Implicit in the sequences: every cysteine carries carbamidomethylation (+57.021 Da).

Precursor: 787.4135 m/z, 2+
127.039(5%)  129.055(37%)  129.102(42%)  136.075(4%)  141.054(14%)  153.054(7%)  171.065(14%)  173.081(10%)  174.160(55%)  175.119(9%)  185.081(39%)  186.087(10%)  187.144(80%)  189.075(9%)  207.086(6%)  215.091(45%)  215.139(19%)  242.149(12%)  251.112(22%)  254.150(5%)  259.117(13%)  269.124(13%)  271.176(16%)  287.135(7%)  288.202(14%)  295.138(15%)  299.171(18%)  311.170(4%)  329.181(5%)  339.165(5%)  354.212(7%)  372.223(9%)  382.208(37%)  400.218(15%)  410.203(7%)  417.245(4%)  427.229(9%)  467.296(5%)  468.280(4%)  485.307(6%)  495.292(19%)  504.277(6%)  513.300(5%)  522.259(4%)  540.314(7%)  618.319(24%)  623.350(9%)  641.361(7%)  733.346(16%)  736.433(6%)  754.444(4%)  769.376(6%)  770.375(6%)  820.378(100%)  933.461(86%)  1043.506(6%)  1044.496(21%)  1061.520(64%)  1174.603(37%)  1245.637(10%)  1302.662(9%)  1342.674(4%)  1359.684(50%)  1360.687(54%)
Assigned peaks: 175.119 -> y(1); 186.087 -> GGA internal; 187.144 -> a(2); 215.139 -> b(2); 242.149 -> LQ internal; 254.150 -> b(3)-H2O; 271.176 -> y(2)-NH3; 288.202 -> y(2); 299.171 -> IGGA internal; 311.170 -> b(4)-H2O; 329.181 -> b(4); 372.223 -> a(5); 382.208 -> b(5)-H2O; 400.218 -> b(5); 417.245 -> y(3); 485.307 -> a(6); 495.292 -> b(6)-H2O; 504.277 -> y(4); 513.300 -> b(6); 522.259 -> y(9)-H2O++; 618.319 -> y(5); 623.350 -> b(7)-H2O; 641.361 -> b(7); 733.346 -> y(6); 736.433 -> b(8)-H2O; 754.444 -> b(8); 820.378 -> y(7); 933.461 -> y(8); 1043.506 -> y(9)-H2O; 1044.496 -> y(9)-NH3; 1061.520 -> y(9); 1174.603 -> y(10); 1245.637 -> y(11); 1302.662 -> y(12); 1359.684 -> y(13); 1360.687 -> y(13) isotope
Leading candidate: TIGGALQISDNSELR
Match confidence: 0.99
PTMs: none
Precursor error: +1.1 ppm
Backbone bonds with an ion: 13 of 14
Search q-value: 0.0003
Protein's organism: Candida albicans

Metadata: Source organism: Candida albicans. Proteomic identification of proteins carried by extracellular vesicles isolated from 48-h biofilms of Candida albicans, used to study the vesicles' roles in caspofungin tolerance, biofilm detachment and proteolytic activity. The deposited run covers vesicles from strain SC5314. The sample: strain: SC5314; material: biofilm-derived extracellular vesicles; medium: RPMI 1640 with HEPES; time: 48 h biofilm growth. Enzymatic digestion was performed using trypsin. The measurements were made on Q Exactive HF.